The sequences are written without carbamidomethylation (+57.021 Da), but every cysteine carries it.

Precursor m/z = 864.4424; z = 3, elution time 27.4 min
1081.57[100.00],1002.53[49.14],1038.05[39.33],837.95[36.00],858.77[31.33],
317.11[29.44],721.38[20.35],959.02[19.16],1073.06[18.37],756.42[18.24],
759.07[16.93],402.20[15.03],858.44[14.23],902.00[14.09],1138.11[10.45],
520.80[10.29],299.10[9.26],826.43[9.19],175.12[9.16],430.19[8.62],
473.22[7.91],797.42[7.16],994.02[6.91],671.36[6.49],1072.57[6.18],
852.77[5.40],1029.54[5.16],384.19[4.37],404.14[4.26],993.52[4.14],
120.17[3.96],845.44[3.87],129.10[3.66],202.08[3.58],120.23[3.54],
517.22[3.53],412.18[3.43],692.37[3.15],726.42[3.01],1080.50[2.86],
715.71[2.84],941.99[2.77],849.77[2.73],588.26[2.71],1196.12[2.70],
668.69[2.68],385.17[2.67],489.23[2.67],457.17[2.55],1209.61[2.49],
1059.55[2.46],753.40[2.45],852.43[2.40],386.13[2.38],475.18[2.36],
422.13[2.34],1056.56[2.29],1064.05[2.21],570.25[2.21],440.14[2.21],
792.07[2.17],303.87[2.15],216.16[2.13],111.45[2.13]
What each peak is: 175.12 = y1 +R | 726.42 = y6 | 520.80 = y9 2+ +GTR | 671.36 = y12 2+ +ATE | 756.42 = y14 2+ +GL | 837.95 = y15 2+ +Y | 902.00 = y16 2+ +K | 959.02 = y17 2+ +N | 1002.53 = y18 2+ +S | 1038.05 = y19 2+ +A | 1081.57 = y20 2+ +S | 1138.11 = y21 2+ +I | 797.42 = y22 3+ +D | 826.43 = y23 3+ +S | 845.44 = y24 3+ +G | 202.08 = b3 +GGS | 317.11 = b4 +D | 430.19 = b5 +I | 517.22 = b6 +S | 588.26 = b7 +A | 1080.50 = b11 | 993.52 = y18-H2O 2+ | 994.02 = y18-NH3 2+ | 1029.54 = y19-NH3 2+ | 1072.57 = y20-H2O 2+ | 1073.06 = y20-NH3 2+ | 299.10 = b4-H2O | 412.18 = b5-H2O | 570.25 = b7-H2O | 402.20 = a5 | 489.23 = a6 | 858.44 = parent-H2O 3+ | 858.77 = parent-NH3 3+
Putative peptide: GGSDISASNKYGLATEGTRHTLTVR
Chance of being right: 0.99
Elemental formula: C108H179N35O39
Calculated mass: 2590.3099 Da
Precursor error: -1.8 ppm
Intensity explained: 80%
Observed mass: 2590.305 Da
Stretches of unproven order: G12-L13, A14-E16, G17-R19, H20-V24

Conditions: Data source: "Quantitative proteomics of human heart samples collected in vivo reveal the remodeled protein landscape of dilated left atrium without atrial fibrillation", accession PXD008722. The sample was prepared from Homo sapiens. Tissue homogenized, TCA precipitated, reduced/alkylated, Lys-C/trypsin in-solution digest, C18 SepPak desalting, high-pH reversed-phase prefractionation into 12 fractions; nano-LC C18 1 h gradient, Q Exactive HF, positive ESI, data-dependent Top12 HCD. Sample details: material: right atrium biopsy; clinical group: mitral valve regurgitation; fraction: 5. Enzyme used for proteolysis: trypsin. Fragmentation = HCD.